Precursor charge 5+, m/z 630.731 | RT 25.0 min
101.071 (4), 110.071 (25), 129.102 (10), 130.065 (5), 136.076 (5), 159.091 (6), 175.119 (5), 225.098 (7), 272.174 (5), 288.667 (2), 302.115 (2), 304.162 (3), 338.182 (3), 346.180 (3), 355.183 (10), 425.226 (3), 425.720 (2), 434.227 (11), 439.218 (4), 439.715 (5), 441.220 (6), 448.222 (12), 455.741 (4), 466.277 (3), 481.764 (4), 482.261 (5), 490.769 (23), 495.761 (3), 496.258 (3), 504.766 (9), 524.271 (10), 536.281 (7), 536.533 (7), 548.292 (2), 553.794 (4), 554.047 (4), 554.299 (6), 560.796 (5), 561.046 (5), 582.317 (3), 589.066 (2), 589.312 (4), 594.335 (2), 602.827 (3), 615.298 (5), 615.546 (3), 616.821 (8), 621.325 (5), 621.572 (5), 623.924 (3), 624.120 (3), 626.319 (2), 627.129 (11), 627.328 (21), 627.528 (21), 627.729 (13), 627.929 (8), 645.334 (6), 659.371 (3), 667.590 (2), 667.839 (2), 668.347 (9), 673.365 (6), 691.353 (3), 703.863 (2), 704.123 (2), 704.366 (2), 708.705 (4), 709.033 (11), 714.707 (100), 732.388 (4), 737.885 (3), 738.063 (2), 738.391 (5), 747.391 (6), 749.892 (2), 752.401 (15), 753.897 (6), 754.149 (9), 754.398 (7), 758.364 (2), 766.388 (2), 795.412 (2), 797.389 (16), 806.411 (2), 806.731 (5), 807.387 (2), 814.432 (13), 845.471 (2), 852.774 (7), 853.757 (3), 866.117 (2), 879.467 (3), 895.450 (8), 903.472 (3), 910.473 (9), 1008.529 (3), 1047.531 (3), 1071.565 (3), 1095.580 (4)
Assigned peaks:
175.119	y1
304.162	y2
441.220	y3
554.299	y4
668.347	y5
797.389	y6
910.473	y7
455.741	y7^2
1047.531	y8
524.271	y8^2
645.334	y10^2
1071.565	y17^2
714.707	y17^3
752.401	y18^3
814.432	y19^3
852.774	y20^3
225.098	b2
338.182	b3
466.277	b4
594.335	b5
355.183	b6^2
895.450	b7
448.222	b7^2
1008.529	b8
504.766	b8^2
602.827	b10^2
747.391	b18^3
866.117	b21^3
758.364	y12-NH3^2
288.667	b5-H2O^2
691.353	b6-H2O
346.180	b6-H2O^2
439.218	b7-H2O^2
439.715	b7-NH3^2
495.761	b8-H2O^2
496.258	b8-NH3^2
627.129	precursor-H2O^5
627.328	precursor-NH3^5
302.115	int(DW)
101.071	immonium Q
110.071	immonium H
159.091	immonium W
627.528	precursor-NH3^5 M+1
627.729	precursor-NH3^5 M+2
627.929	precursor-NH3^5 M+3
What it could be:
1. HSLKQDWIPVREKQDLEHLENLHER	0.99
Mods: none | Monoisotopic mass: 3148.6166 Da | Matched intensity: 63% | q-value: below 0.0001 | Protein's organism: Akkermansia muciniphila | Residues the ladder does not order: H1-S2, P9-V10, R11-D15, L16-E17

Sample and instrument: The sample originates from Akkermansia muciniphila ATCC BAA-835. The study examines how the gut bacterium Akkermansia muciniphila MucT adapts at the proteome level to dietary proanthocyanidins, with attention to iron acquisition and xenosiderophore uptake. Cultures were grown in basal medium with cranberry PACs, grape skin PACs, urolithin A or a vehicle control, in triplicate, and harvested after 12 and 21 hours. Sample details: strain: MucT (ATCC BAA-835); material: cells; medium: basal medium; treatment: vehicle control; time: 21 h. The proteins had been digested by trypsin. The mass spectrometer used was Orbitrap Exploris 480, with HCD as the fragmentation method.